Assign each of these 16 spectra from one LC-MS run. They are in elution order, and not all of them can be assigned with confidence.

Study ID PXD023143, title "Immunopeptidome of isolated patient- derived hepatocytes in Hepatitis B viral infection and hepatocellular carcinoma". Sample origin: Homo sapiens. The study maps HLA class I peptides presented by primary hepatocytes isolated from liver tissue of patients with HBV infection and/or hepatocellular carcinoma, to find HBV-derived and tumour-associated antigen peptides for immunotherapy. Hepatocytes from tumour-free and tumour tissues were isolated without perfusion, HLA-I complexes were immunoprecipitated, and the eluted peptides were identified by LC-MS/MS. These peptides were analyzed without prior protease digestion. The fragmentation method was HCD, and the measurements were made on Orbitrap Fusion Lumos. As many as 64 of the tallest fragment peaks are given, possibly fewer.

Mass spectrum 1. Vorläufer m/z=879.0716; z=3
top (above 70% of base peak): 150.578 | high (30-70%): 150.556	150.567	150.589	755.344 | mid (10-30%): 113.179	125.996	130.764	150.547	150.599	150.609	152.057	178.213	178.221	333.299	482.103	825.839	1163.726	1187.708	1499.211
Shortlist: unknown

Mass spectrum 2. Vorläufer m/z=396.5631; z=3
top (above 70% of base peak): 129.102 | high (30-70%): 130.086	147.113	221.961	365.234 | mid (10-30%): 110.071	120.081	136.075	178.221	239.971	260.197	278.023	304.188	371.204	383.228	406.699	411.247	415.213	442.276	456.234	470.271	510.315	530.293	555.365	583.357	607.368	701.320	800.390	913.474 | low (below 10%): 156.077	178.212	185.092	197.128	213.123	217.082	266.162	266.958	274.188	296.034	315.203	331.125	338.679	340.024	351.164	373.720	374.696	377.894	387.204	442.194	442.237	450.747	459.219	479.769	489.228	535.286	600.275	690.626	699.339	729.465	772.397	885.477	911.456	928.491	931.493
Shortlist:
#1 KTNDVRDVIK (0.98)
Labelled peaks: 129.10 y1-H2O, 365.23 y6++, 130.09 y1-NH3, 147.11 y1, 406.70 b7-NH3++, 470.27 internal VRDV, 530.29 y9++, 415.21 b7++, 371.20 internal DVR, 456.23 b8-NH3++, 260.20 y2, 442.19 b4-NH3, 331.13 internal TND, 459.22 b4, 479.77 y8++, 928.49 b8, 213.12 b2-NH3, 911.46 b8-NH3, 729.47 y6

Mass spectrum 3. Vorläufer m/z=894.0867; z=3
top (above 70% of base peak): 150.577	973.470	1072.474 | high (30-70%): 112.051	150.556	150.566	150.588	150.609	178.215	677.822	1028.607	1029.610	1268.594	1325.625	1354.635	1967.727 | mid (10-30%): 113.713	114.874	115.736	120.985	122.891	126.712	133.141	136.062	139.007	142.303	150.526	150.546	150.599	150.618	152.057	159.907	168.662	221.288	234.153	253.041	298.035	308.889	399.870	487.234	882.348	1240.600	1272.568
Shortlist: unassigned

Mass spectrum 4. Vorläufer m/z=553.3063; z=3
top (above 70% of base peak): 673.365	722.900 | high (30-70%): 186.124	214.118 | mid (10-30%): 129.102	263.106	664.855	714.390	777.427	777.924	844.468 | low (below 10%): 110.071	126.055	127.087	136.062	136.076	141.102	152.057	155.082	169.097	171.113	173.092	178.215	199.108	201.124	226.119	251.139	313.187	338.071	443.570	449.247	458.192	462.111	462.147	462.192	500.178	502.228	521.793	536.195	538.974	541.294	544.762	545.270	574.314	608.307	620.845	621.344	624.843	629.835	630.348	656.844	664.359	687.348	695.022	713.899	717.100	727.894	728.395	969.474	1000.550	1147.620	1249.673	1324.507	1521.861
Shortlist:
#1 NVVPTFGKKKGPNANS (0.90)
Labelled peaks: 673.37 y13++, 722.90 y14++, 186.12 a2, 214.12 b2, 664.86 y13-NH3++, 714.39 y14-NH3++, 313.19 b3, 713.90 y14-H2O++, 1000.55 y10, 687.35 y7, 574.31 y11++, 624.84 y12++, 664.36 y13-H2O++, 127.09 internal GP-CO, 199.11 internal PT, 155.08 internal GP, 1147.62 y11, 449.25 y13+++, 502.23 y5, 171.11 internal PT-CO

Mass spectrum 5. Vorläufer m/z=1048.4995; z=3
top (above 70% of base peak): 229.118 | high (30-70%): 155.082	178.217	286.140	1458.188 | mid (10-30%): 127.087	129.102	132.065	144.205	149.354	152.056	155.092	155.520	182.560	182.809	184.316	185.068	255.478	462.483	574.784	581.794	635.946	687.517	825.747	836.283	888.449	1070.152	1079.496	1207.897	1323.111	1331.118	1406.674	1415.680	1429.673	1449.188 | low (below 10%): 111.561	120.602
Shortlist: unknown

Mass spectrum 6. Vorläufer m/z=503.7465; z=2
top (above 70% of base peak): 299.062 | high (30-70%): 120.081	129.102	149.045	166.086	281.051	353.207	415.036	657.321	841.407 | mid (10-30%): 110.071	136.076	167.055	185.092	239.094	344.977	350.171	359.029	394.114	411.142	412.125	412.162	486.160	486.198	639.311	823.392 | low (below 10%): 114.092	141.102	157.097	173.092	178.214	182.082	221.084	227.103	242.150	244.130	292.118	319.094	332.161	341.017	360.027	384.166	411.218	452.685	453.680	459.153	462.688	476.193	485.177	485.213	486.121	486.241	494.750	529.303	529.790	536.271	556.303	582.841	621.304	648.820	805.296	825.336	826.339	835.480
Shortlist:
#1 KPNETSPSF (0.35)
Labelled peaks: 657.32 b6, 120.08 immonium F, 166.09 y1, 841.41 b8, 823.39 b8-H2O, 639.31 b6-H2O, 350.17 y3, 494.75 precursor-H2O++, 332.16 y3-H2O

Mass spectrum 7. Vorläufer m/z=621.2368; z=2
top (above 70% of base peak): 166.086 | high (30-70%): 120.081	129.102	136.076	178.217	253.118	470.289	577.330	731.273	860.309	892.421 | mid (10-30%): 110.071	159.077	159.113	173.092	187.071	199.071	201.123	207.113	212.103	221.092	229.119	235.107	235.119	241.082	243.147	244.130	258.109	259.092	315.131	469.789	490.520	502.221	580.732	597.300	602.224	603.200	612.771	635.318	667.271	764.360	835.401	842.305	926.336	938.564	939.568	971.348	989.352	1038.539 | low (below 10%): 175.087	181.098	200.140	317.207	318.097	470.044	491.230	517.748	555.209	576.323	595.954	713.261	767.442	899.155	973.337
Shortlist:
#1 M[Oxidation]PNDQEEESF (0.90)
Labelled peaks: 166.09 y1, 120.08 immonium F, 253.12 y2, 731.27 b6, 860.31 b7, 989.35 b8, 602.22 b5, 235.11 y2-H2O, 971.35 b8-H2O, 667.27 b6-CH4SO, 842.31 b7-H2O, 181.10 b2-CH4SO, 713.26 b6-H2O

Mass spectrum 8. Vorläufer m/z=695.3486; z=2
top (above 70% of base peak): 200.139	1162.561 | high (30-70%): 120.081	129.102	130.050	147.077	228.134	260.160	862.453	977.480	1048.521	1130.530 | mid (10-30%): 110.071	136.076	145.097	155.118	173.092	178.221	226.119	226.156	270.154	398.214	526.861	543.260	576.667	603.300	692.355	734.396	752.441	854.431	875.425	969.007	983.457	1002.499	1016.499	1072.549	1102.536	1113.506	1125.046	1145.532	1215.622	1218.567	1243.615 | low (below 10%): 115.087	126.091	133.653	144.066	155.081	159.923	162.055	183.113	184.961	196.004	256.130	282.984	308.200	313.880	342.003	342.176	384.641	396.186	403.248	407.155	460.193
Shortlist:
#1 NLNADQRNGFIQ (0.99)
Labelled peaks: 1162.56 y10, 200.14 a2, 147.08 y1, 228.13 b2, 1130.53 b10, 862.45 y7, 977.48 y8, 1048.52 y9, 260.16 y2, 130.05 y1-NH3, 120.08 immonium F, 1243.62 b11, 1102.54 a10, 734.40 y6, 1215.62 a11, 1113.51 b10-NH3, 1145.53 y10-NH3, 983.46 b9, 396.19 b4-NH3, 342.18 b3

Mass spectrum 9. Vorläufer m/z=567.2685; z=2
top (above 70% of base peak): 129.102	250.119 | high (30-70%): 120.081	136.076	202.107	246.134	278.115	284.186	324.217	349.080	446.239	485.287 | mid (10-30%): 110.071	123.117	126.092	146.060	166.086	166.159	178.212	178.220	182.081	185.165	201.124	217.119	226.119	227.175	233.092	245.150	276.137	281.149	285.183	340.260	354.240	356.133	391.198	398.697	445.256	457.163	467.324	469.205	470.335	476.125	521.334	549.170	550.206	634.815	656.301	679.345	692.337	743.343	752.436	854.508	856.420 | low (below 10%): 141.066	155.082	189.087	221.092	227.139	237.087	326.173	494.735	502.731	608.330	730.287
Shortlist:
#1 NYLSTM[Oxidation]KNF (0.60)
Labelled peaks: 250.12 a2, 136.08 immonium Y, 120.08 immonium F, 278.12 b2, 391.20 b3, 856.42 y7, 743.34 y6, 166.09 y1, 679.35 y6-CH4SO, 656.30 y5

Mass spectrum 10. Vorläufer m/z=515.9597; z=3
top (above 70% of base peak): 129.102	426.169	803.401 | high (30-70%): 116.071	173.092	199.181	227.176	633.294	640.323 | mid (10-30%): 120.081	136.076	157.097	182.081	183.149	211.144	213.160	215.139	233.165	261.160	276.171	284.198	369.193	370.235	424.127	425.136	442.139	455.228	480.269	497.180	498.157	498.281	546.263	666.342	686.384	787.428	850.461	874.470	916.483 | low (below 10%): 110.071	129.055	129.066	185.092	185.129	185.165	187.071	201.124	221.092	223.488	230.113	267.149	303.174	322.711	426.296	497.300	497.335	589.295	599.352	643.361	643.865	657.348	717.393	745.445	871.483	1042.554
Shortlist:
#1 LFKPSVSTSKAIGGGP (0.98)
Labelled peaks: 116.07 y1, 173.09 y2, 233.17 a2, 120.08 immonium F, 874.47 y10, 787.43 y9, 686.38 y8, 261.16 b2, 599.35 y7, 643.87 y14++ iso1, 1042.55 y12-H2O, 643.36 y14++, 230.11 y3

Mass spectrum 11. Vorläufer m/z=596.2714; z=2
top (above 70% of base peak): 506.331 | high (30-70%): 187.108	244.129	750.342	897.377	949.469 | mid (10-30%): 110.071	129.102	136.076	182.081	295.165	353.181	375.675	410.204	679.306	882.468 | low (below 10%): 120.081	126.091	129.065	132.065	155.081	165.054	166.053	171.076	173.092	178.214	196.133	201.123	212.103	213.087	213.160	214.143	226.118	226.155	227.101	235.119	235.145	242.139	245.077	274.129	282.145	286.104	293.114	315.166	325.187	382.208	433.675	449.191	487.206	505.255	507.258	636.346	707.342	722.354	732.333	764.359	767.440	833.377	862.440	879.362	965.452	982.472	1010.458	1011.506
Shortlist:
#1 HPDVTEAM[Oxidation]LY (0.90)
Labelled peaks: 897.38 b8, 750.34 b7, 136.08 immonium Y, 182.08 y1, 295.17 y2, 679.31 b6, 375.68 b7++, 110.07 immonium H, 879.36 b8-H2O, 833.38 b8-CH4SO, 732.33 b7-H2O, 982.47 a9, 1010.46 b9, 235.12 b2, 449.19 b8++

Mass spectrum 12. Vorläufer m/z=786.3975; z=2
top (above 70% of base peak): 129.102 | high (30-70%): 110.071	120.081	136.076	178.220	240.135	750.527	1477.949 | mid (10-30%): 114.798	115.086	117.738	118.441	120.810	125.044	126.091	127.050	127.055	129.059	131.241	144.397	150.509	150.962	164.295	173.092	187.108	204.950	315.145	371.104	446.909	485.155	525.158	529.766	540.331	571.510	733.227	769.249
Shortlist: no peptide assigned

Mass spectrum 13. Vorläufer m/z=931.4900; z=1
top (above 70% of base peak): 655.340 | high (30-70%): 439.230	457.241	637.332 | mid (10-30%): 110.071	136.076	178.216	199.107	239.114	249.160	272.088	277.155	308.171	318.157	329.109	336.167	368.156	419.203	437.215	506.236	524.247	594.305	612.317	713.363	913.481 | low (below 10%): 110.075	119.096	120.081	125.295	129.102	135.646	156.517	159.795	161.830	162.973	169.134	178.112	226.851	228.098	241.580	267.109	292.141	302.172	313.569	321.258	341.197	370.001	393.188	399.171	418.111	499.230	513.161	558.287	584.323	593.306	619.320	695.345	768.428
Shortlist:
#1 YLPTHTSL (0.98)
Labelled peaks: 655.34 y6, 457.24 y4, 637.33 y6-H2O, 439.23 y4-H2O, 239.11 internal TH, 110.07 immonium H, 336.17 internal PTH, 437.22 internal PTHT, 524.25 internal PTHTS, 713.36 b6, 913.48 precursor-H2O, 277.16 b2, 136.08 immonium Y, 249.16 a2, 318.16 internal PTH-H2O, 594.31 b5-H2O, 199.11 internal PT, 612.32 b5, 558.29 y5, 584.32 a5, 695.35 b6-H2O, 302.17 y3-H2O, 768.43 y7

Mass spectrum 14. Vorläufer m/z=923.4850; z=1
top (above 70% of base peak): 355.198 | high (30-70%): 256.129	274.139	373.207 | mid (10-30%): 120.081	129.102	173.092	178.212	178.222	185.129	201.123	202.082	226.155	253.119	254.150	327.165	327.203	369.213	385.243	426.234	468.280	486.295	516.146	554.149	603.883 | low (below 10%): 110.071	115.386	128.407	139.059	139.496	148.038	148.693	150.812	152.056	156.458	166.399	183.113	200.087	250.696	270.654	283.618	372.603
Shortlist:
#1 TATVIANSF (0.95)
Labelled peaks: 355.20 b4-H2O, 373.21 b4, 274.14 b3, 486.30 b5, 173.09 b2, 385.24 internal ATVI, 468.28 b5-H2O, 253.12 y2, 120.08 immonium F

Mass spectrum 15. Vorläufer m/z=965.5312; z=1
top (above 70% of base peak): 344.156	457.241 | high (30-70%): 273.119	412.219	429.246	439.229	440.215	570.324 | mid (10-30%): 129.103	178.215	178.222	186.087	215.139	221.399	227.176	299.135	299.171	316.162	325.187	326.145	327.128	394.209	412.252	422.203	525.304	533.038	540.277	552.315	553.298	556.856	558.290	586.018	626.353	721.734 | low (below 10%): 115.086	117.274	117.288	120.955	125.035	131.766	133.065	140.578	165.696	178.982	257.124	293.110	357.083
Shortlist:
#1 GQSALLYTL (0.55)
#2 SANALILTY (0.35)
Different peptides fit this precursor.
Labelled peaks, assuming the first: 344.16 b4, 457.24 b5, 439.23 b5-H2O, 273.12 b3, 440.22 b5-NH3, 570.32 b6, 429.25 a5, 326.15 b4-H2O, 553.30 b6-NH3, 552.32 b6-H2O, 316.16 a4, 327.13 b4-NH3, 227.18 internal LL, 215.14 y2-H2O, 186.09 b2

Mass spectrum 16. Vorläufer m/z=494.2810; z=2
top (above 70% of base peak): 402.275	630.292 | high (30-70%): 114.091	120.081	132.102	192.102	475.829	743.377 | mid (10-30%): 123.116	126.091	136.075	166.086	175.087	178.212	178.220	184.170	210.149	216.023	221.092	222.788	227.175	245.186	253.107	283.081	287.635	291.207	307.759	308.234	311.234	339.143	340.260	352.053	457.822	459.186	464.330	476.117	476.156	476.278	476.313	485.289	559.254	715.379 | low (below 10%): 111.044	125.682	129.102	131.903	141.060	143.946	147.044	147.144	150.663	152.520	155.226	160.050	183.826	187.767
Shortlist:
#1 LPNSM[Oxidation]ALLL (0.80)
Labelled peaks: 630.29 b6, 743.38 b7, 132.10 y1, 114.09 y1-H2O, 715.38 a7, 245.19 y2, 559.25 b5, 227.18 y2-H2O, 340.26 y3-H2O